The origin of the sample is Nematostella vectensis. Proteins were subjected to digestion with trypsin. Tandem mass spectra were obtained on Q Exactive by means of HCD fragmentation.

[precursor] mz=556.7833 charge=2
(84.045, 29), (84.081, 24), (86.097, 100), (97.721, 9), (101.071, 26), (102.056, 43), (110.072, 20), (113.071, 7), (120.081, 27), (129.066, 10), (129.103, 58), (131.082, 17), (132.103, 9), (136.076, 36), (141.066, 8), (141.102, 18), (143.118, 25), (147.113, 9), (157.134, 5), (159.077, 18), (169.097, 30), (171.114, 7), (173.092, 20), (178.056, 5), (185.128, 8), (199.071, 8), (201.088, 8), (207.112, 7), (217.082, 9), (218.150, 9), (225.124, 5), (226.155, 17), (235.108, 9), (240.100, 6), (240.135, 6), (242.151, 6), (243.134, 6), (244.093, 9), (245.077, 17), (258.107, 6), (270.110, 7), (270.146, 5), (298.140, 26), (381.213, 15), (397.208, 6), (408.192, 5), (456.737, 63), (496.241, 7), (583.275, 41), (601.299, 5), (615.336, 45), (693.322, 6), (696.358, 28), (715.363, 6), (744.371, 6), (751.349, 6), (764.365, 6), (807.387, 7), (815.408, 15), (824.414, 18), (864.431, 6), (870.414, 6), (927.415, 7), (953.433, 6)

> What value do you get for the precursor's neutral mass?
Using (m/z − 1.00728) × 2, the mass is 1111.552 Da.

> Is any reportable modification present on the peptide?
No reportable modification.

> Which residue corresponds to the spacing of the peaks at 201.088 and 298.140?
The separation is 97.052, consistent with proline (P) at residue mass 97.053.

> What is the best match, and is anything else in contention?
EAPAEPKEEL
Match confidence: very likely, 95%

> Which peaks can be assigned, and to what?
  86.097 Imm-L/I
  456.737 y8++
  615.336 y5+
  102.056 a1+
  84.045 Imm-E-H2O
  298.140 b3+
  84.081 Imm-K-NH3
  173.092 a2+
  815.408 y7+
  132.103 y1+
  201.088 b2+
  243.134 y2-H2O+
  240.135 internal APA
  744.371 y6+
  270.146 a3+

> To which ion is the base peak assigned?
The ion at m/z 86.097 is Imm-L/I, corresponding to the immonium ion of leucine or isoleucine.

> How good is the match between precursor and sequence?
That is an error of +11.1 ppm, since the calculated m/z is 556.7771.